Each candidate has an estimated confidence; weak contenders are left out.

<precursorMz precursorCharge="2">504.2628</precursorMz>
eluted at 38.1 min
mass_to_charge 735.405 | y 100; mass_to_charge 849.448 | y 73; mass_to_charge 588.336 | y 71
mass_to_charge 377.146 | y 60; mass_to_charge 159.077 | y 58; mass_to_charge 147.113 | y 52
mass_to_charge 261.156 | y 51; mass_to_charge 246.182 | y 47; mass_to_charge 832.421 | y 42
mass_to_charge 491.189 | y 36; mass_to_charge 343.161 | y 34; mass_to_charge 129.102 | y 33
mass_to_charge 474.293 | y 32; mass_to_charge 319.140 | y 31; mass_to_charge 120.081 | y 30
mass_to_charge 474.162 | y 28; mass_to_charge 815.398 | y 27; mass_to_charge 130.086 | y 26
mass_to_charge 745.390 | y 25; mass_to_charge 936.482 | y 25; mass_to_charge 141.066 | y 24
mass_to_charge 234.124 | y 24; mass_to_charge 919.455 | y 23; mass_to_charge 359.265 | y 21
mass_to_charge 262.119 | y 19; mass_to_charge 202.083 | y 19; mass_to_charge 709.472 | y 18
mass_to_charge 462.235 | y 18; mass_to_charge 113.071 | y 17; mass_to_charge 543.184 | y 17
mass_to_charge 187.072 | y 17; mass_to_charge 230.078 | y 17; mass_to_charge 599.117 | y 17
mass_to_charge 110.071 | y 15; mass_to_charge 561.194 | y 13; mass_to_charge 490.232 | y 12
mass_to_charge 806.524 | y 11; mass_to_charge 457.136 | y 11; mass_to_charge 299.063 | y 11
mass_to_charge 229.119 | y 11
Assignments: 147.11 = y1; 246.18 = y2; 359.27 = y3; 474.29 = y4; 588.34 = y5; 735.41 = y6; 849.45 = y7; 936.48 = y8; 159.08 = b2; 129.10 = y1-H2O; 130.09 = y1-NH3; 832.42 = y7-NH3; 919.46 = y8-NH3; 141.07 = b2-H2O; 202.08 = int(SN); 229.12 = int(DI); 230.08 = int(ND); 234.12 = int(NF-CO); 262.12 = int(NF); 343.16 = int(NDI); 377.15 = int(FND); 490.23 = int(FNDI); 491.19 = int(NFND); 120.08 = imm(F)
Ranking:
1. ASNFNDIVK (99%)
PTMs: none; Chemical formula: C44H70N12O15; Error: +2.7 ppm; Intensity explained: 73%; Bonds covered: 8 of 8; Residues the ladder does not order: none

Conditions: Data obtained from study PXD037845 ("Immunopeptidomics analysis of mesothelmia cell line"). Sample origin: Homo sapiens. Was there a digestion step? No, the peptides were measured without protease treatment. Recorded on Orbitrap Fusion.